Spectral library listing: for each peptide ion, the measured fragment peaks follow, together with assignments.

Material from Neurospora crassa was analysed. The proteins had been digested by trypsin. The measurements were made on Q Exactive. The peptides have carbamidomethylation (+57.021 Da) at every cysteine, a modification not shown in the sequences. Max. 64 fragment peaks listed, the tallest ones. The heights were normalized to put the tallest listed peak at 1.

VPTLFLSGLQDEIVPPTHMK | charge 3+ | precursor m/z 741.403
101.072=0.10 imm. Q;
102.056=0.12 imm. E;
110.072=0.18 imm. H;
120.081=0.28 imm. F;
129.103=0.27 y1-H2O;
130.087=0.08 y1-NH3;
136.076=0.30;
143.119=0.08;
147.114=0.09 y1;
159.092=0.07;
169.098=0.05;
169.134=0.08 a2;
173.129=0.07 int LS-CO;
175.119=0.15;
181.097=0.05 int PT-H2O;
183.150=0.10;
184.074=0.48;
185.166=0.06;
187.072=0.05;
187.108=0.04;
197.129=0.11 b2;
199.108=0.05 int PT;
199.181=0.10;
201.124=0.09 int LS;
202.083=0.05;
215.140=0.07 int TL;
226.119=0.12;
227.067=0.07 int DE-H2O;
227.176=0.11;
233.165=0.04 int LF-CO;
240.136=0.06;
244.093=0.10 int QD;
244.130=0.05;
245.077=0.13 int DE;
254.150=0.05;
261.159=0.05 int LF;
278.154=0.05 y2;
284.171=0.05;
294.182=0.07 int VPP;
312.192=0.05 int PTL;
329.219=0.06;
340.260=0.05;
355.688=0.17 y6(2+);
405.220=0.05 y7(2+);
415.213=0.13 y3;
433.223=0.11 int PPTH;
459.262=0.07 int PTLF;
558.328=0.05 b5;
564.265=0.08 int PPTHM;
572.348=0.08 int PTLFL;
582.269=0.11;
613.316=0.22 y5;
671.410=0.05 b6;
692.357=0.11 y6-H2O;
710.368=1.00 y6;
712.363=0.10;
723.378=0.05;
797.451=0.05 b8-H2O;
809.434=0.16 y7;
815.472=0.10 b8;
830.468=0.04;
853.406=0.09;
922.501=0.05 y8;
928.562=0.05 b9
Conf.: 0.99